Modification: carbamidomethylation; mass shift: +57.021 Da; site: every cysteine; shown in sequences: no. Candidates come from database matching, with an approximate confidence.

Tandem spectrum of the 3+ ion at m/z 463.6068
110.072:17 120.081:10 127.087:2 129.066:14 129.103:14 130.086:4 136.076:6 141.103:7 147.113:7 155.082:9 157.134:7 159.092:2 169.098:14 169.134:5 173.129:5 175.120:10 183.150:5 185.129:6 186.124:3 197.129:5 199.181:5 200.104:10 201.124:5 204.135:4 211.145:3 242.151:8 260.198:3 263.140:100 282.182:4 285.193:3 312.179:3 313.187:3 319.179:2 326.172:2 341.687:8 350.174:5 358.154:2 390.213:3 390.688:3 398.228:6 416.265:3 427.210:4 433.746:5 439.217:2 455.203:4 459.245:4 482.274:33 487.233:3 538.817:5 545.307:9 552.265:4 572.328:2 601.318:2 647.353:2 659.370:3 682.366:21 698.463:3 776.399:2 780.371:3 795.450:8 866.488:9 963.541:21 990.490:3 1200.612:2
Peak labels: {"imm H": 110.072, "b2": 129.066, "y1": 175.120, "b3": 200.104, "int. GAL": 242.151, "int. LPA": 282.182, "a4": 285.193, "b4": 313.187, "y5^2": 341.687, "y6^2": 398.228, "y3": 416.265, "y7^2": 433.746, "y8^2": 482.274, "y9^2": 538.817, "y4": 545.307, "y5": 682.366, "y6": 795.450, "y7": 866.488, "y8": 963.541}
Best hit: AGALLPAIHEQLR
Estimated confidence: almost certain
Other candidates: none found
Modified residues: none
Calculated mass: 1387.7936 Da
Bond coverage: 10 of 12
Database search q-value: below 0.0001
Protein match: Laminin subunit alpha-5 (LAMA5, O15230)
Taxon: Homo sapiens
Observed mass: 1387.799 Da
Stretches of unproven order: A1-G2, Q11-L12

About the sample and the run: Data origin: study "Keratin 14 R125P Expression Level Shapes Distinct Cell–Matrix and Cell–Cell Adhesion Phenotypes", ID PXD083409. Organism of origin: Homo sapiens. Conditions of this sample: material: integrin adhesion complexes from keratinocytes; time: 72 h culture; extract: DTBP-crosslinked integrin adhesion complex isolation, in-gel trypsin digestion. Proteins were subjected to digestion with trypsin. Acquisition instrument: Q Exactive HF.